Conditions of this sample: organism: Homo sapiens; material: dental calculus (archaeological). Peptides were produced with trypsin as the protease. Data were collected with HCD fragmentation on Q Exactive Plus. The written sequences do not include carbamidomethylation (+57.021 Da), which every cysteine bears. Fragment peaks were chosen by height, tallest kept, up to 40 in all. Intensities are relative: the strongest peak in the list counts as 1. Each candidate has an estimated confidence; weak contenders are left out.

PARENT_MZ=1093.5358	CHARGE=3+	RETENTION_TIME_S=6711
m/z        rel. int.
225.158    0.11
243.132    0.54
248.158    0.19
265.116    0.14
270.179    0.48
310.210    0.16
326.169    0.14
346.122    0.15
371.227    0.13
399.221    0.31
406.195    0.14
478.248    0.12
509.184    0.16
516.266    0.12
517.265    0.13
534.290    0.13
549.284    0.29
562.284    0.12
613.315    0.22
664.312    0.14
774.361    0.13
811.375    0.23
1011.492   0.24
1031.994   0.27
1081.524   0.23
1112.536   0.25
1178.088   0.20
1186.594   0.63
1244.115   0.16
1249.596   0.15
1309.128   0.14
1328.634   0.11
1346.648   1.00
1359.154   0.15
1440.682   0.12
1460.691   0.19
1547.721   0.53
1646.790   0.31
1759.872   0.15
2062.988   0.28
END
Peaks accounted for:
248.158	y2
478.248	y4
549.284	y5
664.312	y6
811.375	y7
406.195	y7^2+
1011.492	y9
1112.536	y10
1249.596	y11
1346.648	y12
1460.691	y13
1547.721	y14
774.361	y14^2+
1646.790	y15
1759.872	y16
2062.988	y19
1031.994	y19^2+
1081.524	y20^2+
1186.594	y22^2+
1244.115	y23^2+
1359.154	y25^2+
1440.682	y26^2+
270.179	b3
399.221	b4
562.284	b5
1328.634	y12-18
1178.088	y22-17^2+
371.227	a4
534.290	a5
243.132	LE internal
265.116	YT internal
310.210	PIV internal
326.169	DPI internal
346.122	TED internal
509.184	YTED internal
613.315	PIVSTD internal
Ranking:
* GVLEYTEDPIVSTDIVSNPHTSIFDATETK, 0.99
Modified residues: none; Elemental formula: C144H224N34O53; Theoretical neutral mass: 3277.5878 Da; Measured neutral mass: 3277.586 Da; Order taken from the database: G1-L3, T6-E7, P9-I10, S12-D14, S22-I23, T27-E28, T29-K30